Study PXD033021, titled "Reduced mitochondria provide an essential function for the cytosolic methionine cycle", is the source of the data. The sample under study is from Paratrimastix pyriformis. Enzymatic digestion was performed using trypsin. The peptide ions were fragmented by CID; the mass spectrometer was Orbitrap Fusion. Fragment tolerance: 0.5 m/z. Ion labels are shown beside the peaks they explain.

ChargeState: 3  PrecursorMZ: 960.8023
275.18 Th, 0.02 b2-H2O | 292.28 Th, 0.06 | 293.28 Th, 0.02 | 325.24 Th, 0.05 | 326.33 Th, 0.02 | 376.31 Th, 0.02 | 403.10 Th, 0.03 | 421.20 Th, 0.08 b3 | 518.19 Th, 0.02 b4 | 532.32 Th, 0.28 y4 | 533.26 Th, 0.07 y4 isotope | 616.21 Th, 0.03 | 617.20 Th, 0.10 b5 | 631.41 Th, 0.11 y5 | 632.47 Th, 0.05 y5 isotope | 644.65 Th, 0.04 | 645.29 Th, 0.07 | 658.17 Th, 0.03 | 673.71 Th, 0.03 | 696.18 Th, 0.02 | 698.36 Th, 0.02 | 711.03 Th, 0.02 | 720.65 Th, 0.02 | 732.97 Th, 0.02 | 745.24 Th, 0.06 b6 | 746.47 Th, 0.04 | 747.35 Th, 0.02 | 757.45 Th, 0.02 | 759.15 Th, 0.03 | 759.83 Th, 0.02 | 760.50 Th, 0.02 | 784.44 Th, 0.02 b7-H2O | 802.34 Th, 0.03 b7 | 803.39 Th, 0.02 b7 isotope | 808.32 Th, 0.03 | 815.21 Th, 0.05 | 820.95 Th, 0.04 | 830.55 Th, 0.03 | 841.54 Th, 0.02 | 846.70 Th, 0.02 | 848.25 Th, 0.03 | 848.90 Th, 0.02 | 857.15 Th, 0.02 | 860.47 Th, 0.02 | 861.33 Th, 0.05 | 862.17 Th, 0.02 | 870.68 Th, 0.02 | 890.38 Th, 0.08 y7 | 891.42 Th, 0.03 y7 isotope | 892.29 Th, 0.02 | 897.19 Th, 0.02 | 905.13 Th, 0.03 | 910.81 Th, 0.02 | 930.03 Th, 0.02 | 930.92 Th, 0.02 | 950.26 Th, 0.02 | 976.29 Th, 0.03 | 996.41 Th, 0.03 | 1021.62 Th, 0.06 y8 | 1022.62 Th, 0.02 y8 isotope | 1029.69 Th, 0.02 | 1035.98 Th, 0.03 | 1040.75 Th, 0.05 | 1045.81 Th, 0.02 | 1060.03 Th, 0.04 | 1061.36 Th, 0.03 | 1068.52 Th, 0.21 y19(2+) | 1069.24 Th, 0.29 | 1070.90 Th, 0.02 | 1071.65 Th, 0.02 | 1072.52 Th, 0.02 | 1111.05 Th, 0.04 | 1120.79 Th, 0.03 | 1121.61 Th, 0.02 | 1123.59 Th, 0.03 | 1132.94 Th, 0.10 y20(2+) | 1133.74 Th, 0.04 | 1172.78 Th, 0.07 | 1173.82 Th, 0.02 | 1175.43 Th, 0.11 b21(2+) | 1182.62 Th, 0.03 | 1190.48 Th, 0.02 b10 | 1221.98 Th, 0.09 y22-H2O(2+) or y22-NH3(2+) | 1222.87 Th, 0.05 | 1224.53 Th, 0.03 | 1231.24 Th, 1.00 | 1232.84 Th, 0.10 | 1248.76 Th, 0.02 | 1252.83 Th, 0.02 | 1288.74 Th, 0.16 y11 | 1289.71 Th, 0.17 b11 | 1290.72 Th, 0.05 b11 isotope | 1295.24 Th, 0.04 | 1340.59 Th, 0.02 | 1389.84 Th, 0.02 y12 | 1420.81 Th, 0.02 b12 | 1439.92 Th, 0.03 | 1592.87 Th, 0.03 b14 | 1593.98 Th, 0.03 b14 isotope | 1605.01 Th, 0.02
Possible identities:
  (ac)-SYQPVQGPQYVMATPAVMMQVPYPR | secure
Mods: acetylation on the N-terminus | Formula: C130H198N32O36S3 | Calculated mass: 2879.3809 Da | Matched intensity: 38% | Cleavages seen: 14 of 24 | Protein: TM2 domain-containing protein (PAPYR_5577, A0ABQ8UH91) | Protein positions: 2-26 | Observed mass: 2879.385 Da